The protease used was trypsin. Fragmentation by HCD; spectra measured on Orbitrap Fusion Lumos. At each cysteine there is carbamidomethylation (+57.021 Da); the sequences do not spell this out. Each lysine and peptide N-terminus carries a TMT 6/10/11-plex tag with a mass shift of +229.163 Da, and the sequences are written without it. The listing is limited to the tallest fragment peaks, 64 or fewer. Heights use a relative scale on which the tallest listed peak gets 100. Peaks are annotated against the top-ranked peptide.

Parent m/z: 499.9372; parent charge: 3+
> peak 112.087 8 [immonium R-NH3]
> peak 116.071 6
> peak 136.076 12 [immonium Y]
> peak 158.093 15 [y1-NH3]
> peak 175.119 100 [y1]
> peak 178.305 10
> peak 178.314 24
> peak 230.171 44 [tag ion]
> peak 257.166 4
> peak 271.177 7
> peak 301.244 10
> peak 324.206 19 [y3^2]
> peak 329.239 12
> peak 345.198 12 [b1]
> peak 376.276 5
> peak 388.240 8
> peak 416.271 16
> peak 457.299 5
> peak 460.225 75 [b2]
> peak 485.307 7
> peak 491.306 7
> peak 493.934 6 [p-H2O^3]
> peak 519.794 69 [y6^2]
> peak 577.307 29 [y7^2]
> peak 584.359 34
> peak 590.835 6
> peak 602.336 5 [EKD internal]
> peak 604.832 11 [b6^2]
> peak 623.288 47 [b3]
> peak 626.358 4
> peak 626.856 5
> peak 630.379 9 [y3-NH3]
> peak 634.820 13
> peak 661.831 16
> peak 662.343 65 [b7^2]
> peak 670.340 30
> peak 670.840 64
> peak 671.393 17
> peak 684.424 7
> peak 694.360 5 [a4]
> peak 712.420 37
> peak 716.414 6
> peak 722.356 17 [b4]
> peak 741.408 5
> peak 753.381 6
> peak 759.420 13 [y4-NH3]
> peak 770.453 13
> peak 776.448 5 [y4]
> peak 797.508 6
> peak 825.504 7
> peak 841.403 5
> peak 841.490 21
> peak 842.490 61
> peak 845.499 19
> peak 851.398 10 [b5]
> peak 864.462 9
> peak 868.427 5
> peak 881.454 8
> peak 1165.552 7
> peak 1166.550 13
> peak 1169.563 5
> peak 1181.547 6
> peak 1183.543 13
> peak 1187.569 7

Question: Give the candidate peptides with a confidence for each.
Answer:
1. DDYVEKDR: 0.99

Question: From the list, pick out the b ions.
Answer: b1, b2, b3, b4, b5, b6 and b7.